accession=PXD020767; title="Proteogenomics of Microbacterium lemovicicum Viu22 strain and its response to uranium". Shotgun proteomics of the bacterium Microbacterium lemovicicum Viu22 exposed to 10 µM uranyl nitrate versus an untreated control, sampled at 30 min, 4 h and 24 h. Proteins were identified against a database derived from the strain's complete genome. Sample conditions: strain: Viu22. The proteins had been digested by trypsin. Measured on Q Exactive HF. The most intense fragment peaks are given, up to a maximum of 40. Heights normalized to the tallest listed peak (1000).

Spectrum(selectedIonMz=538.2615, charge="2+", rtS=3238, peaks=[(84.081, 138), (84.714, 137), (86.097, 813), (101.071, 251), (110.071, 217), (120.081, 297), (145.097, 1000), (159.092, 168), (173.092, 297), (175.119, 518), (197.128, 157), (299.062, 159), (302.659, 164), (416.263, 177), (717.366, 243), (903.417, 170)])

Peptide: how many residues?
Number of residues: 9.

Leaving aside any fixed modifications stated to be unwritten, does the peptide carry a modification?
No, none to report.

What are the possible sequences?
TAGEWDQLR [confident]

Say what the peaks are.
86.097 [immonium L/I], 101.071 [immonium Q], 145.097 [a2], 159.092 [immonium W], 173.092 [b2], 175.119 [y1], 416.263 [y3], 717.366 [y5], 903.417 [y7]

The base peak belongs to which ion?
The ion a2 gives the peak at m/z 145.097; it corresponds to the first 2 residues (TA), charge 1+, minus CO.